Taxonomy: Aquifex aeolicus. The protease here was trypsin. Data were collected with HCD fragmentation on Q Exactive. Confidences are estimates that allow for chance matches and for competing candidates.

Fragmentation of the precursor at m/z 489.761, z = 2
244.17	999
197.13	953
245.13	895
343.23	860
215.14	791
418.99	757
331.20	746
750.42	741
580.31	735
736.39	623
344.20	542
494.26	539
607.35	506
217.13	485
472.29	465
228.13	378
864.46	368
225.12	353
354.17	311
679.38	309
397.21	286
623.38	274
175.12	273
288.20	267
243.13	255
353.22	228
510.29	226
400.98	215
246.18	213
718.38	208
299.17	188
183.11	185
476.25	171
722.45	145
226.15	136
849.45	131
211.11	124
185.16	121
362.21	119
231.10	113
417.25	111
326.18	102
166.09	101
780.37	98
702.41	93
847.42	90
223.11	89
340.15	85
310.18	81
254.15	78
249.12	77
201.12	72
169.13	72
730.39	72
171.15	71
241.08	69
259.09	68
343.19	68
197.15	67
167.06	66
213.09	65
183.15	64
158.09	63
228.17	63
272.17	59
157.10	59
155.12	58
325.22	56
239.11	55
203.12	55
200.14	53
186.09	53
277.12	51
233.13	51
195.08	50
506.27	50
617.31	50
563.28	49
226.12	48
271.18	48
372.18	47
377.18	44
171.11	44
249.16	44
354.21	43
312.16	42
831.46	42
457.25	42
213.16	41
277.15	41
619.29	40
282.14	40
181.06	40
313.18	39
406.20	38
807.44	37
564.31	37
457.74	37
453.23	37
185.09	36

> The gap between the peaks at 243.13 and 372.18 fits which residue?
Taking the difference yields 129.05, in agreement with glutamate (E), residue mass 129.04.

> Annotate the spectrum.
y2: 244.17
y3: 331.20
y4: 494.26
y5: 607.35
y6: 736.39
b2: 243.13
b3: 372.18
y2-H2O: 226.15
y3-H2O: 313.18
y4-H2O: 476.25
y6-H2O: 718.38
y7-H2O: 831.46
b2-H2O: 225.12
b3-H2O: 354.17
a2: 215.14
ELY internal: 406.20

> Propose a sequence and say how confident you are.
ELELYSPK
Confidence: confident